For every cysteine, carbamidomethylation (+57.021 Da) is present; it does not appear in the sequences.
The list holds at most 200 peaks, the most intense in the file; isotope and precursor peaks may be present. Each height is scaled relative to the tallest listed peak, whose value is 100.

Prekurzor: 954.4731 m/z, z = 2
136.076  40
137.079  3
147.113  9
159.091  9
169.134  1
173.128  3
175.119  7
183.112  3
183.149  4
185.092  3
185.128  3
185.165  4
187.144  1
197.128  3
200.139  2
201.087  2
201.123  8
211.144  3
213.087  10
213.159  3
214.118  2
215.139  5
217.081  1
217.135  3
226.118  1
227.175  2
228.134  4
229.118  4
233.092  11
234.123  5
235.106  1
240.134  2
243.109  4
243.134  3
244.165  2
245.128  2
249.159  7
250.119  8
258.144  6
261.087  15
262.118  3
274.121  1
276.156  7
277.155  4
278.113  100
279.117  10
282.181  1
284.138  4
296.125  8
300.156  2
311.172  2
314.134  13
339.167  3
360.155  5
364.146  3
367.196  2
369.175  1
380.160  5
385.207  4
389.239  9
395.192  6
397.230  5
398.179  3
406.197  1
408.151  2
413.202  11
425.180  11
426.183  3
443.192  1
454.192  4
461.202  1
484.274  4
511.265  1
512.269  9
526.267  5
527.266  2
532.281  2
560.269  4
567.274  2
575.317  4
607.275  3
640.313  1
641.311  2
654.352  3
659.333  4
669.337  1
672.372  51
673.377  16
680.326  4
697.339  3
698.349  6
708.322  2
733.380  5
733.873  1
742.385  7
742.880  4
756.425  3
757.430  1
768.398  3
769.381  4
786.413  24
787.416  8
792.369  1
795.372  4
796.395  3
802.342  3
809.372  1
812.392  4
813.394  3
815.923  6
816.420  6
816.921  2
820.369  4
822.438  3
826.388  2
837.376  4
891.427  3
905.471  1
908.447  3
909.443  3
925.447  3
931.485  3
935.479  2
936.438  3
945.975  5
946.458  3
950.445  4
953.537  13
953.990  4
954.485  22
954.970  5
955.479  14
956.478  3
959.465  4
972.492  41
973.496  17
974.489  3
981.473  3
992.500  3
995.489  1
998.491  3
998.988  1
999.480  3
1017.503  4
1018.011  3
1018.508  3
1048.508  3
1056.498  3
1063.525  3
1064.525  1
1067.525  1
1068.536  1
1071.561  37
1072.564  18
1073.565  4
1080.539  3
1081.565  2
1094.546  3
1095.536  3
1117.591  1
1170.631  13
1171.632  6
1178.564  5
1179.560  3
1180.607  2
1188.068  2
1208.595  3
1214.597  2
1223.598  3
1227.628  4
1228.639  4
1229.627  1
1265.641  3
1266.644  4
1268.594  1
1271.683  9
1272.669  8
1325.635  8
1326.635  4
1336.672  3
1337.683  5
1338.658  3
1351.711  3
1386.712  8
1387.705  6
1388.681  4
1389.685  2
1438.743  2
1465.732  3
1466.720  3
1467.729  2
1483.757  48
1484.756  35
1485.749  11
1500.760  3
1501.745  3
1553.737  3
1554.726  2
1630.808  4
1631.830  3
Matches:
  YNFPDTVVWNPWLEK: 99%
Modified residues: none
Molecular formula: C93H126N20O24
Monoisotopic mass: 1906.9254 Da
Error: +3.3 ppm
Share of listed intensity explained: 64%
Cleavages seen: 13 of 14
Protein: glucose-6-phosphate 1-epimerase (A0A7M7G1L2)
Position in protein: 252-266
Species: Nasonia vitripennis
Measured neutral mass: 1906.932 Da
Ions assigned:
147.113 → y1
276.156 → y2
389.239 → y3
575.317 → y4
672.372 → y5
786.413 → y6
972.492 → y7
1071.561 → y8
1170.631 → y9
1271.683 → y10
1386.712 → y11
1483.757 → y12
742.385 → y12++
815.923 → y13++
278.113 → b2
425.180 → b3
837.376 → b7
936.438 → b8
258.144 → y2-H2O
768.398 → y6-H2O
769.381 → y6-NH3
1465.732 → y12-H2O
1466.720 → y12-NH3
733.380 → y12-H2O++
261.087 → b2-NH3
408.151 → b3-NH3
250.119 → a2
908.447 → a8
173.128 → int(TV-CO)
183.112 → int(TV-H2O)
185.092 → int(PD-CO)
201.123 → int(TV)
213.087 → int(PD)
215.139 → int(LE-CO)
217.081 → int(DT)
217.135 → int(FP-CO)
234.123 → int(NF-CO)
243.134 → int(LE)
245.128 → int(FP)
262.118 → int(NF)
284.138 → int(PW)
296.125 → int(PDT-H2O)
314.134 → int(PDT)
360.155 → int(FPD)
398.179 → int(WNP)
413.202 → int(PDTV)
461.202 → int(FPDT)
511.265 → int(NPWL)
512.269 → int(PDTVV)
526.267 → int(PWLE)
698.349 → int(PDTVVW)
136.076 → immonium Y
159.091 → immonium W
137.079 → immonium Y 13C
279.117 → b2 13C
426.183 → b3 13C
527.266 → int(PWLE) 13C
673.377 → y5 13C
742.880 → y12++ 13C
787.416 → y6 13C
816.420 → y13++ 13C
816.921 → y13++ 13C2
909.443 → a8 13C
973.496 → y7 13C
1072.564 → y8 13C
1073.565 → y8 13C2
1171.632 → y9 13C
1387.705 → y11 13C
1467.729 → y12-NH3 13C
1484.756 → y12 13C
1485.749 → y12 13C2

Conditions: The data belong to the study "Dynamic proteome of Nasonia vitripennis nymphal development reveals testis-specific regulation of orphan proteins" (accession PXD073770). The biological source of the sample is Nasonia vitripennis. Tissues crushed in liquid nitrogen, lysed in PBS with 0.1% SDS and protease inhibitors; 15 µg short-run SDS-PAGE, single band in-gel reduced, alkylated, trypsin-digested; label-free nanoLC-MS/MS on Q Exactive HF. The proteins were cleaved with trypsin. Data acquired on Q Exactive HF.